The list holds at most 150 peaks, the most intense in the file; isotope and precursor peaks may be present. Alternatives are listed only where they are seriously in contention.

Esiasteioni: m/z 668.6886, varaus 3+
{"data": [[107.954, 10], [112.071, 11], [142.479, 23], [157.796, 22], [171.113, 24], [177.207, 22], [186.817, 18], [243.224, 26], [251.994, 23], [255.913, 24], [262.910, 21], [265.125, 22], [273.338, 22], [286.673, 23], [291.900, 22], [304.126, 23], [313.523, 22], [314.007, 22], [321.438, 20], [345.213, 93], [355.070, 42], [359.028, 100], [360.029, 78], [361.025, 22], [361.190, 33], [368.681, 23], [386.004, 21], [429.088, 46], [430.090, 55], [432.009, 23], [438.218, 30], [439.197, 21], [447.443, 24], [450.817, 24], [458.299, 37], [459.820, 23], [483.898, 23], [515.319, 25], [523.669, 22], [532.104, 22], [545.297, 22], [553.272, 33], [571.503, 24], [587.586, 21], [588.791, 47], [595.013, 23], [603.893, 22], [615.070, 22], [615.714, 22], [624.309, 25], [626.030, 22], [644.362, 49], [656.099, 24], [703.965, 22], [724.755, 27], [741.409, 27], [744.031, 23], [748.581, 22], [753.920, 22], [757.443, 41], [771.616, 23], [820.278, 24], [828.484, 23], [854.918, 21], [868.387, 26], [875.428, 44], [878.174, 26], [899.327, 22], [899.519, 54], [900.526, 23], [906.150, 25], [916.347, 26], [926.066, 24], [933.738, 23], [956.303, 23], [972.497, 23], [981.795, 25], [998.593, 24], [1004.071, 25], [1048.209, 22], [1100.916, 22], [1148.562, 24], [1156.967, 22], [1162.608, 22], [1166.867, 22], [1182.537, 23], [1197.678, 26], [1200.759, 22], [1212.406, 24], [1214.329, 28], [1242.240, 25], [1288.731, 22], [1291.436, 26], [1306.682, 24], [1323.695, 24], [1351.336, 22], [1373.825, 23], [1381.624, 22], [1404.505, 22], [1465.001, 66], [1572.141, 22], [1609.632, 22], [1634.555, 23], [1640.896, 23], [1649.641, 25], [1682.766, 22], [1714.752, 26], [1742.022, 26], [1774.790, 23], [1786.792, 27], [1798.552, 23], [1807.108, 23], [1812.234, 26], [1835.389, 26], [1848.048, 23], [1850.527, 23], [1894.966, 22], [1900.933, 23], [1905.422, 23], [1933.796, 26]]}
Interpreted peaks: [(345.21, "y3"), (458.30, "y4"), (515.32, "y5"), (644.36, "y6"), (757.44, "y7"), (828.48, "y8"), (899.52, "y9"), (998.59, "y10"), (875.43, "b10"), (900.53, "y9 13C")]
Interpretation: MSGIATATAAMVAALEGLPTK
Chance of being right: 90%
Chemical formula: C86H150N22O28S2
Calculated mass: 2003.0431 Da
Mass error: +0.4 ppm
Cleavages seen: 9 of 20
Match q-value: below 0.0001
Measured neutral mass: 2003.044 Da
Residues whose order the peaks leave open: M1-A10, P19-K21

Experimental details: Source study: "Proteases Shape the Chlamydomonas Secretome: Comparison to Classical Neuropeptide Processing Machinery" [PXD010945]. Organism of origin: Chlamydomonas reinhardtii. Sample conditions: material: soluble secretome of mating gametes; extract: SDS-PAGE gel slice, tryptic digest. Proteins were cut into peptides with trypsin. Measured on Orbitrap Fusion.